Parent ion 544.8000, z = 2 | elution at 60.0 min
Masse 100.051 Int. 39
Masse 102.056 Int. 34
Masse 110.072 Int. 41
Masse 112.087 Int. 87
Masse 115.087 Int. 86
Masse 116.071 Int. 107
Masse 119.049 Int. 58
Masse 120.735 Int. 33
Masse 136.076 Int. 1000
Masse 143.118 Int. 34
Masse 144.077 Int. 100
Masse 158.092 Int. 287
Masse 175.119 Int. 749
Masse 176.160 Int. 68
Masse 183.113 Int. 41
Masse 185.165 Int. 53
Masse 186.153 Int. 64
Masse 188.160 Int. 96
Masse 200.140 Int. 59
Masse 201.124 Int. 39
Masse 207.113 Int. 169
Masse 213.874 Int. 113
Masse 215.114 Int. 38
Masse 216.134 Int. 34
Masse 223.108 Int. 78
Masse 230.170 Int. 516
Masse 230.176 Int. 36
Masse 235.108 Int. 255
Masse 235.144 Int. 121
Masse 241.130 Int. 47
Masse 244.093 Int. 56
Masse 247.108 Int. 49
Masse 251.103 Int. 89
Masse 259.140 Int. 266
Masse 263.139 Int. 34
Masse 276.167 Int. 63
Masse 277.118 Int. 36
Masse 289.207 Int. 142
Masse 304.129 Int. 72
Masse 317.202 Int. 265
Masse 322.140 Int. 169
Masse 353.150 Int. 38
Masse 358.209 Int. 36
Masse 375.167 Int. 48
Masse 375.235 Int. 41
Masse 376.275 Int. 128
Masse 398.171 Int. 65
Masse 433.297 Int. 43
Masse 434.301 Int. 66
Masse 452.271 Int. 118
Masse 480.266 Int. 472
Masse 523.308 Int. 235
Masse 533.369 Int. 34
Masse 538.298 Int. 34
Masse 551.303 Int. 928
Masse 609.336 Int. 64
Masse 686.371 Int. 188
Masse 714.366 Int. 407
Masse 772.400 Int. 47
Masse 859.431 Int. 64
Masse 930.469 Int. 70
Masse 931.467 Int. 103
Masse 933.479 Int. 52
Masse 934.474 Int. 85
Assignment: [TMT6plex]-SYAYVTR
Posterior probability: 99%
Not ruled out: none close
Modifications: a TMT 6/10/11-plex tag on the N-terminus; Formula: C47[13C]4H78N11[15N]O14; Calculated monoisotopic mass: 1087.5865 Da; Precursor mass error: -1.0 ppm; Bond coverage: 6 of 6; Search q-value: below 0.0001; Protein: Transcription factor E2F2 (E2f2, O77051); Taxon: Drosophila melanogaster; Neutral mass: 1087.585 Da
Fragment annotation: 112.09 is imm. R-NH3, 136.08 is imm. Y, 158.09 is y1-NH3, 175.12 is y1, 183.11 is VT-H2O internal, 201.12 is VT internal, 207.11 is YA-CO internal, 230.17 is intact tag, 235.11 is YA internal, 235.14 is YV-CO internal, 259.14 is y2-NH3, 263.14 is YV internal, 276.17 is y2, 289.21 is a1, 317.20 is b1, 358.21 is y3-NH3, 375.24 is y3, 398.17 is YAY internal, 452.27 is a2, 480.27 is b2, 523.31 is a3, 538.30 is y4, 551.30 is b3, 609.34 is y5, 686.37 is a4, 714.37 is b4, 772.40 is y6

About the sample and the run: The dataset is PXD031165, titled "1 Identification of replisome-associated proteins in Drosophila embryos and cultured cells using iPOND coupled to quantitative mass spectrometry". In terms of species, the sample is from Drosophila melanogaster. Sample details: material: whole embryos; time: 3-5 h after egg laying (post-MZT); extract: iPOND streptavidin pull-down of EdU-labelled nascent chromatin; multiplexed conditions: EdU pulse and thymidine chase replicates. Protein cleavage by trypsin. Ion dissociation was performed by HCD.